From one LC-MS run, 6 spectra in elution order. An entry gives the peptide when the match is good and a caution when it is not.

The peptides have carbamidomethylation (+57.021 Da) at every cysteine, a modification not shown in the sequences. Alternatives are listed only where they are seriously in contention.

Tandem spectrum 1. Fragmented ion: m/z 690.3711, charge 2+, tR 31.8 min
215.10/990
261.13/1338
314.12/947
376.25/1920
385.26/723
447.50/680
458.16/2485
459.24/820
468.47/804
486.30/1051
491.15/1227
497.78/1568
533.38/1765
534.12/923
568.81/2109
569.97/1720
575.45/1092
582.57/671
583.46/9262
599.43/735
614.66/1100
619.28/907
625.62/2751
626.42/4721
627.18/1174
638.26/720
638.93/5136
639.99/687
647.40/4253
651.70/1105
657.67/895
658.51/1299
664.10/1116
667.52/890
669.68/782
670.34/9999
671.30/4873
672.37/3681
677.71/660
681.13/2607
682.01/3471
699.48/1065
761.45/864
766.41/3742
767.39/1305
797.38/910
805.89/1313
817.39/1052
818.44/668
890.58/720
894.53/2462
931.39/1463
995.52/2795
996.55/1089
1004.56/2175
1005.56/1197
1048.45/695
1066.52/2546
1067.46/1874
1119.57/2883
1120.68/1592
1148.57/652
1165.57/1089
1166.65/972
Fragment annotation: 261.13 (y2), 376.25 (y3), 491.15 (y4), 619.28 (y5), 766.41 (y6), 894.53 (y7), 995.52 (y8), 1066.52 (y9), 1165.57 (y10), 583.46 (y10²⁺), 215.10 (b2), 314.12 (b3), 385.26 (b4), 486.30 (b5), 761.45 (b7), 1004.56 (b9), 1119.57 (b10), 1048.45 (y9-H2O), 1148.57 (y10-NH3), 767.39 (y6 M+1), 996.55 (y8 M+1), 1005.56 (b9 M+1), 1067.46 (y9 M+1), 1120.68 (b10 M+1), 1166.65 (y10 M+1)
Interpretation: TLVATKFQDDNK, 99%
Formula: C60H98N16O21
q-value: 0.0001

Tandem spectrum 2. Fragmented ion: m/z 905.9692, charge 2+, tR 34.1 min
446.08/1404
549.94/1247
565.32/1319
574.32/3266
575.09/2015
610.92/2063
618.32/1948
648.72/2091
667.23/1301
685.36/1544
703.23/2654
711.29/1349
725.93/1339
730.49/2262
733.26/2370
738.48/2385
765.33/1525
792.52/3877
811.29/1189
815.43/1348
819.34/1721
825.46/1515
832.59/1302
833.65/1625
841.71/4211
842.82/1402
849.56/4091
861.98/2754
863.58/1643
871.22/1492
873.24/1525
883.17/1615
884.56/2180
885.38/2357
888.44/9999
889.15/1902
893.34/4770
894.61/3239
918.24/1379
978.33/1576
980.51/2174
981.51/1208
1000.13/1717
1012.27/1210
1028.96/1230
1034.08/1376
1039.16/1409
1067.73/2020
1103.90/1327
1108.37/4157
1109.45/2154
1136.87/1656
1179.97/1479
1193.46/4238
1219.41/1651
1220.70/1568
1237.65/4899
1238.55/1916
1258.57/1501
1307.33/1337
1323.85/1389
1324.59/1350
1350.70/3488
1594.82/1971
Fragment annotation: 574.32 (y5), 703.23 (y6), 918.24 (y8), 1193.46 (y10), 792.52 (y13²⁺), 618.32 (b5), 765.33 (b6), 893.34 (b7), 980.51 (b8), 1108.37 (b9), 1237.65 (b10), 1350.70 (b11), 685.36 (y6-H2O), 1219.41 (b10-H2O), 981.51 (b8 M+1), 1109.45 (b9 M+1), 1238.55 (b10 M+1)
Interpretation: ARDFQFQSKELNEAK, 99%
Formula: C79H123N23O26
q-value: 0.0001

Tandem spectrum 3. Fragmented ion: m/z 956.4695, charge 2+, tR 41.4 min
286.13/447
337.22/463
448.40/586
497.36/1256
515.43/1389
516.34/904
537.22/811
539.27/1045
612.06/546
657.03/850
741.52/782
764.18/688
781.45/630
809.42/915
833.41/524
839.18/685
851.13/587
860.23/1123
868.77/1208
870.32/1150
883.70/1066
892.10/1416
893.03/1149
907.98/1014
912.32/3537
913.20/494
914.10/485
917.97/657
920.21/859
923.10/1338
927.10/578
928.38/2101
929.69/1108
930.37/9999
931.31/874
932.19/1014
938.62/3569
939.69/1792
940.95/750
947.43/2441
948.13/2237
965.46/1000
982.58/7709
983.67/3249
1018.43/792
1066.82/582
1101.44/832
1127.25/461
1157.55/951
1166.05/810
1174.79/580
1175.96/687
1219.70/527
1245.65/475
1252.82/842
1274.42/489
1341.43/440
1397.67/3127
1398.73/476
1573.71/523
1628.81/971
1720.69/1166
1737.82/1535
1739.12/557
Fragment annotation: 982.58 (y10), 1397.67 (y13), 892.10 (y17²⁺), 515.43 (b5), 930.37 (b8), 1737.82 (b17), 965.46 (y10-NH3), 497.36 (b5-H2O), 912.32 (b8-H2O), 1720.69 (b17-NH3), 947.43 (p-H2O²⁺), 913.20 (b8-H2O M+1), 931.31 (b8 M+1), 983.67 (y10 M+1), 1398.73 (y13 M+1)
Interpretation: EGRGDNWDGLTGTAGIHR, 60%

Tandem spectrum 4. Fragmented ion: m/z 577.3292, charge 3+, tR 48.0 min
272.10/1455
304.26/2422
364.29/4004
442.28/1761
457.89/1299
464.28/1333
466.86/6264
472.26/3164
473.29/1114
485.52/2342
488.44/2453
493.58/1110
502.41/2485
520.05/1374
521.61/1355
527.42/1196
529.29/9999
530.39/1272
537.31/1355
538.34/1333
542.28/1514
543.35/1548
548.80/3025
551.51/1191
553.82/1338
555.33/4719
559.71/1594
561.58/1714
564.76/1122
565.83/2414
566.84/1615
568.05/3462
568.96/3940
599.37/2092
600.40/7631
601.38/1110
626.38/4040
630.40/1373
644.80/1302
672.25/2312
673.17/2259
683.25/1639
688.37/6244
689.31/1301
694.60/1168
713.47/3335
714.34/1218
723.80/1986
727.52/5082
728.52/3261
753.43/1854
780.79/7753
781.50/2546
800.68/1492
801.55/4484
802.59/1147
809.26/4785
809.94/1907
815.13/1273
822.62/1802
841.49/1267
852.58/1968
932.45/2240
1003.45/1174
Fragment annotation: 630.40 (y6), 727.52 (y7), 364.29 (y7²⁺), 521.61 (y10²⁺), 688.37 (y13²⁺), 723.80 (y14²⁺), 780.79 (y15²⁺), 809.26 (y16²⁺), 932.45 (b9), 466.86 (b9²⁺), 1003.45 (b10), 502.41 (b10²⁺)
Interpretation: LGNASFVDKAPAEVIAK, 99%
Formula: C78H128N20O24
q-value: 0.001

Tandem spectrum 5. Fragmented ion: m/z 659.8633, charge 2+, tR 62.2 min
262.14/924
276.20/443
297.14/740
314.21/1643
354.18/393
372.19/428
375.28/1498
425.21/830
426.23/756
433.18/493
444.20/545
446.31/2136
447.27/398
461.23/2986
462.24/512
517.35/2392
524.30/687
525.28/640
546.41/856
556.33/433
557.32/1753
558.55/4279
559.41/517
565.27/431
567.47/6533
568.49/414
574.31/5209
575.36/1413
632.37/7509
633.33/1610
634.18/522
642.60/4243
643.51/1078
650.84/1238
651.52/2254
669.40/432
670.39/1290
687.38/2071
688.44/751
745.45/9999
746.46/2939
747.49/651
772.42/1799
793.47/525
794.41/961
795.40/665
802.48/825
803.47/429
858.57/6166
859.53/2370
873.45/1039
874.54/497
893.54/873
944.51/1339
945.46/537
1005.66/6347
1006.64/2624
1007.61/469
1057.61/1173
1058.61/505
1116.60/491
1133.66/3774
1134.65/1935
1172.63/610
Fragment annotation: 262.14 (y2), 375.28 (y3), 446.31 (y4), 517.35 (y5), 632.37 (y6), 745.45 (y7), 858.57 (y8), 1005.66 (y9), 1133.66 (y10), 567.47 (y10²⁺), 314.21 (b3), 461.23 (b4), 574.31 (b5), 687.38 (b6), 802.48 (b7), 873.45 (b8), 944.51 (b9), 1057.61 (b10), 1172.63 (b11), 1116.60 (y10-NH3), 558.55 (y10-H2O²⁺), 297.14 (b3-NH3), 444.20 (b4-NH3), 556.33 (b5-H2O), 557.32 (b5-NH3), 669.40 (b6-H2O), 670.39 (b6-NH3), 433.18 (a4), 546.41 (a5), 650.84 (p-H2O²⁺), 447.27 (y4 M+1), 462.24 (b4 M+1), 575.36 (b5 M+1), 633.33 (y6 M+1), 688.44 (b6 M+1), 746.46 (y7 M+1), 803.47 (b7 M+1), 859.53 (y8 M+1), 874.54 (b8 M+1), 945.46 (b9 M+1), 1006.64 (y9 M+1), 1058.61 (b10 M+1), 1134.65 (y10 M+1)
Interpretation: GQQFILDAALDK, 99%
Formula: C59H95N15O19
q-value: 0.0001

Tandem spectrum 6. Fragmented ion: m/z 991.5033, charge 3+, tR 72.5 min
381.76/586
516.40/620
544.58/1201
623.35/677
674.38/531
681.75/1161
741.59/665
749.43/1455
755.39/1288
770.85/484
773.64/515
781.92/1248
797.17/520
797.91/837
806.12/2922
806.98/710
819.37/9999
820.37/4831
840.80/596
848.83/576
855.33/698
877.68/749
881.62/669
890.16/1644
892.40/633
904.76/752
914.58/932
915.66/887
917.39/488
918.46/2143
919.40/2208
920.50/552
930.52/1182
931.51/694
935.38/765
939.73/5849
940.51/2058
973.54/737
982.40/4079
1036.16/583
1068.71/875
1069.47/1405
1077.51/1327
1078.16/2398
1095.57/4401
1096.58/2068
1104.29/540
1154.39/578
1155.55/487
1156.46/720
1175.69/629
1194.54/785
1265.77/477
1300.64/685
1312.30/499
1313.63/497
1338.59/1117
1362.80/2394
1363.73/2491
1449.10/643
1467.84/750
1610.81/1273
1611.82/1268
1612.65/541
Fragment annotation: 623.35 (y5), 819.37 (y7), 982.40 (y8), 1095.57 (y9), 1265.77 (y11), 1362.80 (y12), 681.75 (y12²⁺), 1300.64 (b13), 1610.81 (b15), 806.12 (b15²⁺), 890.16 (b17²⁺), 939.73 (b18²⁺), 1175.69 (b22²⁺), 749.43 (b9-H2O), 1068.71 (b20-H2O²⁺), 930.52 (b18-H2O²⁺ or y25³⁺), 1077.51 (b20²⁺ or y9-H2O), 820.37 (y7 M+1), 1096.58 (y9 M+1), 1363.73 (y12 M+1), 1611.82 (b15 M+1)
Interpretation: IANPGGGEARETFFYPAVLYPVTAEM(ox)R, 90%
Formula: C135H202N34O40S
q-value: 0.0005

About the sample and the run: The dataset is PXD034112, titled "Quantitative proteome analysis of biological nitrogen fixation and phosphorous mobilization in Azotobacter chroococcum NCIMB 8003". Conditions of this sample: organism: Azotobacter chroococcum; strain: NCIMB 8003; material: cells. Proteins were proteolysed with trypsin. Fragmentation: CID; instrument: Orbitrap Fusion. The fragment scans are low resolution (about ±0.5 m/z).